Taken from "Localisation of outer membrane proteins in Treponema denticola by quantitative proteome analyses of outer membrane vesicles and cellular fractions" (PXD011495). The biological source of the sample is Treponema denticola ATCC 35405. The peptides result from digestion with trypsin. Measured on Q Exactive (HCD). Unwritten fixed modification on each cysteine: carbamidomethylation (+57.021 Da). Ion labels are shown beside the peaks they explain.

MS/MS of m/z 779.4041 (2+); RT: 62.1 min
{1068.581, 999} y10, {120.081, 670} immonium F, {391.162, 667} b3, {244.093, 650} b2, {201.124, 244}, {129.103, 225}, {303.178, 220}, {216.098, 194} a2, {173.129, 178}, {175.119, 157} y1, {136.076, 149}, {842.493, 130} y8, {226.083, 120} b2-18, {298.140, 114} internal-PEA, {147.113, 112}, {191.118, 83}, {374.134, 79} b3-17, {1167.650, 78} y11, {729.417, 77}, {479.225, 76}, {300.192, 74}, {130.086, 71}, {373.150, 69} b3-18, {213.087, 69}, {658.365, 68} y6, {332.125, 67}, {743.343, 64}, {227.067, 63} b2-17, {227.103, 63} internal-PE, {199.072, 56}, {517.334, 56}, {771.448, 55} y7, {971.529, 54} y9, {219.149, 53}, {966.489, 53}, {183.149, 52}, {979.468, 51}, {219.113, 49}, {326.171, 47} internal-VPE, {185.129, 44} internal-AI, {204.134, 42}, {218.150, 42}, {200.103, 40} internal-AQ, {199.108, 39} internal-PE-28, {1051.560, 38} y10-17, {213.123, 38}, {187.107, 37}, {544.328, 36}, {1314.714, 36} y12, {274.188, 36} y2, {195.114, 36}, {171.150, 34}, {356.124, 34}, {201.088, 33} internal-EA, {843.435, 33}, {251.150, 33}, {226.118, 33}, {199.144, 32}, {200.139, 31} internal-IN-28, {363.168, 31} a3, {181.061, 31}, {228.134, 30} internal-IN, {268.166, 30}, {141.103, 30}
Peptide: NEFVPEAINAQAVR
Confidence in the match: 99%
Calculated monoisotopic mass: 1556.7947 Da
Explained intensity: 64%
Bonds covered: 9 of 13
Protein's organism: Treponema denticola